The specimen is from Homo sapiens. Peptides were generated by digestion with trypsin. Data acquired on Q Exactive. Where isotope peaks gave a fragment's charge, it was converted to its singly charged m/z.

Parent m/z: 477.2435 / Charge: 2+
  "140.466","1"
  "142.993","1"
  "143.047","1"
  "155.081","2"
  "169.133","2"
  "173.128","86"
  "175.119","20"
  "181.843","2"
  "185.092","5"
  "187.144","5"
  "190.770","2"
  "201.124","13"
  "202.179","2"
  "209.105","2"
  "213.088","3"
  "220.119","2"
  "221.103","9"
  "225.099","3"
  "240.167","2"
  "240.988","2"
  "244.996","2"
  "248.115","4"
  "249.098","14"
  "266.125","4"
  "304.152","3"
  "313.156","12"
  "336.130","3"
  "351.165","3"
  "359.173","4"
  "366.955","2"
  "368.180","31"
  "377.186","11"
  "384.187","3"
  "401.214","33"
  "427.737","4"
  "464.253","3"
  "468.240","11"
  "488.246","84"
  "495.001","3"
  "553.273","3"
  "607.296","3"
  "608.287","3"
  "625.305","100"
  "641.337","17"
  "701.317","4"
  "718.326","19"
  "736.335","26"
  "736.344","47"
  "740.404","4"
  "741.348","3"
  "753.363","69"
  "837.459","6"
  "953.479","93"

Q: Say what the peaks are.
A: [(175.119, "y1 +R"), (401.214, "y3 +PE"), (488.246, "y4 +S"), (625.305, "y5 +H"), (313.156, "y5^2"), (753.363, "y6 +Q"), (377.186, "y6^2"), (201.124, "b2 +SI"), (553.273, "b5 +QHS"), (384.187, "y3-17"), (607.296, "y5-18"), (304.152, "y5-18^2"), (736.335, "y6-17"), (368.180, "y6-18^2"), (173.128, "a2"), (468.240, "parent-18^2"), (953.479, "parent"), (185.092, "int. SP"), (225.099, "int. HS"), (266.125, "int. QH")]

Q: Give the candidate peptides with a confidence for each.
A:
1. SIQHSPER, 99%

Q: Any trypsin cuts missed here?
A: Missed sites: 0.

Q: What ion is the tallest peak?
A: m/z: 625.305 | Ion: y5 | Description: the last 5 residues (HSPER), charge 1+